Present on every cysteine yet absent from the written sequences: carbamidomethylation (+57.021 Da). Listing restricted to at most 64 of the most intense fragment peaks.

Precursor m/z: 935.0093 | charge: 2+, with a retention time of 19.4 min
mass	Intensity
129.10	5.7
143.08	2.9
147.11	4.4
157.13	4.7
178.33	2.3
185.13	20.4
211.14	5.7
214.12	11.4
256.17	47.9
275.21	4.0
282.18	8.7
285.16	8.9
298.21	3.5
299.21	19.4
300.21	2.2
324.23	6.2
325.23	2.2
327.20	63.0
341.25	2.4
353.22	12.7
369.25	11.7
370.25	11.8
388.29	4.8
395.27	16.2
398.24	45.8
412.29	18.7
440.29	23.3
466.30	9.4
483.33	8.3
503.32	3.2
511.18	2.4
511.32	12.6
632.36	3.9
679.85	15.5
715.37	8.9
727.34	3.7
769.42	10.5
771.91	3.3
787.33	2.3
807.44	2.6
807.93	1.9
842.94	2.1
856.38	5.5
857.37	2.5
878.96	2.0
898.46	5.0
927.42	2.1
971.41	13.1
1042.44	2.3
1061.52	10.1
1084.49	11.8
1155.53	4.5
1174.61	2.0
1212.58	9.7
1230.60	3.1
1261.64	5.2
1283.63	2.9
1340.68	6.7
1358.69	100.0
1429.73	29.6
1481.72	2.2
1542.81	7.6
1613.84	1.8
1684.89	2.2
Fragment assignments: y(1) 147.11 | y(2) 275.21 | y(3) 388.29 | y(4) 503.32 | y(5) 632.36 | y(6) 769.42 | y(7) 898.46 | y(8) 1061.52 | y(9) 1174.61 | y(10) 1261.64 | y(11) 1358.69 | y(11)^2 679.85 | y(12) 1429.73 | y(12)^2 715.37 | y(13) 1542.81 | y(13)^2 771.91 | y(14) 1613.84 | y(15) 1684.89 | y(15)^2 842.94 | b(2) 185.13 | b(3) 256.17 | b(4) 327.20 | b(5) 440.29 | b(6) 511.32 | b(14) 1481.72 | y(1)-H2O 129.10 | y(11)-H2O 1340.68 | a(2) 157.13 | a(4) 299.21 | a(5) 412.29 | a(6) 483.33 | internal AA 143.08 | internal AAA 214.12 | internal LAP 282.18 | internal ALAP 353.22 | internal PSIYEH 727.34
Top candidate: LAAALAPSIYEHEDIKK (99%)
Calculated mass: 1868.0044 Da | Explained intensity: 72% | Observed mass: 1868.004 Da | Residues the ladder does not order: L1-A2

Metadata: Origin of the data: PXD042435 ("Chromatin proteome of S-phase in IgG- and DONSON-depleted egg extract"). The sample under study is from Xenopus laevis. Conditions of this sample: material: egg extract replicating chromatin; fraction: band 06. Proteins were subjected to digestion with trypsin. The measurements were made on Orbitrap Fusion Lumos.